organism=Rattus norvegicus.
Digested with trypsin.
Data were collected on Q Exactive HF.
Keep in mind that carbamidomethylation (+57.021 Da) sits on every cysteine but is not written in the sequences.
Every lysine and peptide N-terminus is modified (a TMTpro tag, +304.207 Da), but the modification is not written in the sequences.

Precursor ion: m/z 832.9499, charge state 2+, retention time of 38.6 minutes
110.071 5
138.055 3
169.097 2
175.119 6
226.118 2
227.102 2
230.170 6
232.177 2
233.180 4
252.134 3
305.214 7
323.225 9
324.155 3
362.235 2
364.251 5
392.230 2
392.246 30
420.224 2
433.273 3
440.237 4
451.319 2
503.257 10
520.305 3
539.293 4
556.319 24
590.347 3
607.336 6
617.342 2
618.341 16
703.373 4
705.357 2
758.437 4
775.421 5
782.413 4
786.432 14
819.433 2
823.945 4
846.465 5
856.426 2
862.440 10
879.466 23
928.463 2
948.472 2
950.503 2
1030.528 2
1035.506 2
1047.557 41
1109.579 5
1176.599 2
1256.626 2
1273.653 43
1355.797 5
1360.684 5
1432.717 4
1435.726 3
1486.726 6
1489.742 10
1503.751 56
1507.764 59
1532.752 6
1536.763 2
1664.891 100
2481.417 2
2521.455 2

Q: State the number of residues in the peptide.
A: Its length is 13 residues.

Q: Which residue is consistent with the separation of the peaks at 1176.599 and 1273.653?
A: Peak-to-peak difference 97.054; matches proline (P), residue mass 97.053.

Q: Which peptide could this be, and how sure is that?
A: SPEPAPPEPQGVR
Match confidence: 99%

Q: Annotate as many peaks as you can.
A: 1664.891 precursor+, 1273.653 y12+, 1047.557 y10+, 392.246 b1+, 556.319 y5+, 879.466 y8+, 618.341 b3+, 786.432 b5+, 862.440 y8-NH3+, 305.214 whole tag, 175.119 y1+, 364.251 a1+, 1109.579 b8+, 440.237 y8++, 758.437 a5+, 782.413 y7+, 823.945 precursor-H2O++, 539.293 y5-NH3+, 590.347 a3+, 324.155 PEP internal, 1176.599 y11+, 950.503 y9+, 1030.528 y10-NH3+, 1256.626 y12-NH3+

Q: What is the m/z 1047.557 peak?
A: m/z 1047.557: y10+, the last 10 residues (PAPPEPQGVR), charge 1+.